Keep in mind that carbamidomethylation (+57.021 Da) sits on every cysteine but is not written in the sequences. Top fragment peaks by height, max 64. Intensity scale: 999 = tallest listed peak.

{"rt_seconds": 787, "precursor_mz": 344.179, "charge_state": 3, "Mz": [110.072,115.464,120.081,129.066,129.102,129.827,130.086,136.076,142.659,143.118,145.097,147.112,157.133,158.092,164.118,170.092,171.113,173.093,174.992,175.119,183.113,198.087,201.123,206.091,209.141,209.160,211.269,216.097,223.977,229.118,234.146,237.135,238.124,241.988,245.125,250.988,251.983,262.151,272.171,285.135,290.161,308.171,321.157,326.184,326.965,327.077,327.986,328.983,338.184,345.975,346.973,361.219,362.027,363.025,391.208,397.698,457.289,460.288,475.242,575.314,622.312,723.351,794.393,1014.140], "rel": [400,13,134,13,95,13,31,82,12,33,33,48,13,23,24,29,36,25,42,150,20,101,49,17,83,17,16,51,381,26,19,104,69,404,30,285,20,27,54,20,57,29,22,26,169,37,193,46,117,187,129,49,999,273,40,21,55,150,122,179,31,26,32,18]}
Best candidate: HVATFHYR
Assignment confidence: 99%
PTMs: none | Monoisotopic mass: 1029.5144 Da | Bonds covered: 6 of 7 | Protein: P-type Cu(2+) transporter (VC_1437, Q9KS24) | Protein positions: 606-613 | Species: Vibrio cholerae | Order not shown by the fragments: H1-V2
Annotation:
y1 175.119
y2 338.184
y3 475.242
y3 2+ 238.124
y4 622.312
y5 723.351
y6 794.393
y6 2+ 397.698
b2 237.135
b3 308.171
y1-NH3 158.092
y2-NH3 321.157
b3-H2O 290.161
b4-H2O 391.208
a2 209.141
imm. H 110.072
imm. F 120.081
imm. Y 136.076

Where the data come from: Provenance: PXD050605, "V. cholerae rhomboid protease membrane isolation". Species: Vibrio cholerae O1 biovar El Tor str. N16961. The sample: strain: N16961; material: membrane fraction; fraction: gel band 10. Peptides were produced with trypsin as the protease. The instrument in this experiment was Orbitrap Fusion Lumos.